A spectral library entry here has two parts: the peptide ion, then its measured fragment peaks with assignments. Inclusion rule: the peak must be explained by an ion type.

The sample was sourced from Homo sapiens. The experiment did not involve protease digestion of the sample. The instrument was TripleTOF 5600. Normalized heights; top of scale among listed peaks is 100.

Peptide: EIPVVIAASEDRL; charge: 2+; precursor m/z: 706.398
403.222 [25.9] y3
585.328 [66.4] y11 2+
619.312 [18.7] y5
690.338 [39.2] y6
761.370 [62.5] y7
874.469 [30.5] y8
973.533 [31.4] y9
1169.660 [100.0] y11
Assignment confidence: near certain

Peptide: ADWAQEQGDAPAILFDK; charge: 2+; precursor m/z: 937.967
159.092 [81.5] immonium W
373.150 [100.0] b3
444.187 [30.2] b4
515.251 [54.6] y10-NH3 2+
522.289 [37.2] y4
803.468 [52.4] y7
811.322 [37.9] b7-H2O
829.349 [38.3] b7
874.518 [68.2] y8
989.549 [41.5] y9
1046.579 [56.2] y10
1072.440 [42.5] b10
1156.608 [54.4] y11-H2O
1174.605 [29.1] y11
1303.664 [60.2] y12
1414.674 [62.0] y13-NH3
Assignment confidence: near certain